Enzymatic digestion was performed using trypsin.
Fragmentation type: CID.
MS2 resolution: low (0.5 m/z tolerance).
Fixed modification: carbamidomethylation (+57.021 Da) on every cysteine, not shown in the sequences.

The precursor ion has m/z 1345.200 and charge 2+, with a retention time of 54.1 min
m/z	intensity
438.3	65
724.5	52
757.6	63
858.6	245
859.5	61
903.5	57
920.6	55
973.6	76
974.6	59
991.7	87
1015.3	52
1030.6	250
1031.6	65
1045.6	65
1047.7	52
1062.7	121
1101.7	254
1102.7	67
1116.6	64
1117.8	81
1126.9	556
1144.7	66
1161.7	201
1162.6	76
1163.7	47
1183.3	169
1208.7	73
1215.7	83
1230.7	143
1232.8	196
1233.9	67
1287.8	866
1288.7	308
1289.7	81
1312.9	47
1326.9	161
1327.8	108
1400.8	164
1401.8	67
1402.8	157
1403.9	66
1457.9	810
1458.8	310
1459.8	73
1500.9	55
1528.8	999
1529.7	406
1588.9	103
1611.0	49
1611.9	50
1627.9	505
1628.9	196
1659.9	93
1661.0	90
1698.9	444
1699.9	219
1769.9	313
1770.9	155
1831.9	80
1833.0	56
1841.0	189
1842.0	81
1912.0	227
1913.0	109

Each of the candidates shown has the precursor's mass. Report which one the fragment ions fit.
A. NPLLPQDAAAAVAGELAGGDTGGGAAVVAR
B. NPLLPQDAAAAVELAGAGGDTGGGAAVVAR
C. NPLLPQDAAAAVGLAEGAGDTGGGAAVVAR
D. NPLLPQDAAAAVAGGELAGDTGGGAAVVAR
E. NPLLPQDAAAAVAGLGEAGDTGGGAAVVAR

Answer: E

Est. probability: 0.99
Peaks accounted for: b4 at 438.3; y9 at 757.6; y10 at 858.6; y10 isotope at 859.5; b9-NH3 at 903.5; b9 at 920.6; b10 at 991.7; y12 at 1030.6; y12 isotope at 1031.6; b11-NH3 at 1045.6; b11 at 1062.7; y13 at 1101.7; y13 isotope at 1102.7; y26-H2O++ at 1117.8; y26++ at 1126.9; b12-NH3 at 1144.7; b12 at 1161.7; b12 isotope at 1162.6; y27++ at 1183.3; b13-NH3 at 1215.7; y14 at 1230.7; b13 at 1232.8; b13 isotope at 1233.9; y15 at 1287.8; y15 isotope at 1288.7; b14 at 1289.7; y16 at 1400.8; y16 isotope at 1401.8; b15 at 1402.8; b15 isotope at 1403.9; y17 at 1457.9; y17 isotope at 1458.8; b16 at 1459.8; y18 at 1528.8; y18 isotope at 1529.7; b17 at 1588.9; y19-NH3 at 1611.0; y19-NH3 isotope at 1611.9; y19 at 1627.9; y19 isotope at 1628.9; b18 at 1659.9; b18 isotope at 1661.0; y20 at 1698.9; y21 at 1769.9; y21 isotope at 1770.9; b20 at 1831.9; b20 isotope at 1833.0; y22 at 1841.0; y22 isotope at 1842.0; y23 at 1912.0; y23 isotope at 1913.0